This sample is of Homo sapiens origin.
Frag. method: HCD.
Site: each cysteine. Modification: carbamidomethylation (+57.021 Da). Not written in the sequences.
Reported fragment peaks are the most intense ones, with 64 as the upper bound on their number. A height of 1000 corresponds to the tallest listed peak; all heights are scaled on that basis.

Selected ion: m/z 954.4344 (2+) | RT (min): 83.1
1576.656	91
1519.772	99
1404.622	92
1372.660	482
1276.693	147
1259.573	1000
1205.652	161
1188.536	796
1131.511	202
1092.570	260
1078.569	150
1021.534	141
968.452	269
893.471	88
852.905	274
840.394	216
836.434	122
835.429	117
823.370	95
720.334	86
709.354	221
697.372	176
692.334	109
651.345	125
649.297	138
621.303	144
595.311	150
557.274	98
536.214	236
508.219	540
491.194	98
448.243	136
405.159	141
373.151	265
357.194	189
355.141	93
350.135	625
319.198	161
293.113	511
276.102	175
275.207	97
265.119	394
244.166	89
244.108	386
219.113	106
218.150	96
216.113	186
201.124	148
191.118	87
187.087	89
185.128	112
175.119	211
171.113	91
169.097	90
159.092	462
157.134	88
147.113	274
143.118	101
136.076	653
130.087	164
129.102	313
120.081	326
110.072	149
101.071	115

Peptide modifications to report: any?
No, there is none to report.

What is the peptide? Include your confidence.
YEGWLAGYQMNFETAK
Confidence: 0.99

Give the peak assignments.
101.07	Imm-Q
120.08	Imm-F
129.10	y1-H2O
130.09	y1-NH3
136.08	Imm-Y
147.11	y1
157.13	int. LA-CO
159.09	Imm-W
185.13	int. LA
201.12	y2-NH3
216.11	int. GW-CO
218.15	y2
244.11	int. GW
265.12	a2
293.11	b2
319.20	y3
350.14	b3
355.14	int. EGW-H2O
357.19	int. GWL
373.15	int. EGW
448.24	y4
508.22	a4
536.21	b4
595.31	y5
621.30	a5
649.30	b5
709.35	y6
720.33	b6
823.37	y7-NH3
840.39	y7
968.45	y8
1131.51	y9
1188.54	y10
1259.57	y11
1372.66	y12
Likely also present: GMSIDQALAQLEFNDKK, 2+, precursor 954.48. Ions: y2 275.21, b3 276.10, y5 651.35, y7 893.47, y8 1021.53, y9 1092.57, y10 1205.65, y11 1276.69, y13 1519.77